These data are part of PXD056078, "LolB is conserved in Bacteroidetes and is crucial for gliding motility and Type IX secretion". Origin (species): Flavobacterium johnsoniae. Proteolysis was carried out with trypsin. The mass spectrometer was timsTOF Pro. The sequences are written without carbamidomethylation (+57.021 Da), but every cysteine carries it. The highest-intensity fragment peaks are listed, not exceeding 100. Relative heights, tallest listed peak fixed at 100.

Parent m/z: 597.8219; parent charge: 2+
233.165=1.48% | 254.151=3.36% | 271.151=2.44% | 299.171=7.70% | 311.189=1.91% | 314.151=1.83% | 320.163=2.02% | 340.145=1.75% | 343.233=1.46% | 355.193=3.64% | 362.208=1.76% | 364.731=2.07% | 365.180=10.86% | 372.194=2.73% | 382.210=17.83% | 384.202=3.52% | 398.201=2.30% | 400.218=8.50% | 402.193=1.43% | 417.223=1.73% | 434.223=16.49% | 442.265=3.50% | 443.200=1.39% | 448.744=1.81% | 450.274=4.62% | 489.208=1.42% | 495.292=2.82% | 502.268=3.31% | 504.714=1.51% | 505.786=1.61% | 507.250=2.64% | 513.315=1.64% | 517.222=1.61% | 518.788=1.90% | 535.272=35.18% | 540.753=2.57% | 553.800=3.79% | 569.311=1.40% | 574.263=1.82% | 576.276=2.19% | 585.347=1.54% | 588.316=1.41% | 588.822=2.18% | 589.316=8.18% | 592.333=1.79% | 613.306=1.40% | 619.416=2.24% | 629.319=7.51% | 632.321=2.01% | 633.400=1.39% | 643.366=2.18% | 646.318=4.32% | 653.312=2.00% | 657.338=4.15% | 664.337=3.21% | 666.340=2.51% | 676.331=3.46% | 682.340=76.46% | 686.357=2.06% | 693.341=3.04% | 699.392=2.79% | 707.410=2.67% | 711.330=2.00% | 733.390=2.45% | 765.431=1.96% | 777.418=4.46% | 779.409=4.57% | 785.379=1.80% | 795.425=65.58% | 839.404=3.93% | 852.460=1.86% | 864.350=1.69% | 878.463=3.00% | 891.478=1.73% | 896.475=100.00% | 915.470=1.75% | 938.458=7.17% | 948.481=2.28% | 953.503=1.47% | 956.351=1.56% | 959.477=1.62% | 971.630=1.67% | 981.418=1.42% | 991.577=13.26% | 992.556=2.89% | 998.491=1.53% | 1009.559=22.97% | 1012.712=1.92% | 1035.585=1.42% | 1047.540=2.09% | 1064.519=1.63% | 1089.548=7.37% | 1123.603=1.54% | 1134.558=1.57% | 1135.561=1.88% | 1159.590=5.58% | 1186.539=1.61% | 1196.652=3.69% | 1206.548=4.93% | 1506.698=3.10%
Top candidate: ANITLFTTEGK
Conf.: 99%
Formula: C53H87N13O18 | Matched intensity: 64% | Backbone bonds with an ion: 7 of 10 | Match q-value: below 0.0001 | Taxon: Flavobacterium johnsoniae
Identified fragments:
- 299.171: b3
- 362.208: int TLF
- 382.210: b4-18
- 400.218: b4
- 434.223: y4
- 442.265: int NITL
- 448.744: y8^2+
- 495.292: b5-18
- 535.272: y5
- 553.800: y10-17^2+
- 588.822: p-18^2+
- 589.316: p-17^2+
- 664.337: y6-18
- 682.340: y6
- 777.418: y7-18
- 795.425: y7
- 878.463: y8-18
- 896.475: y8
- 1009.559: y9
- 1123.603: y10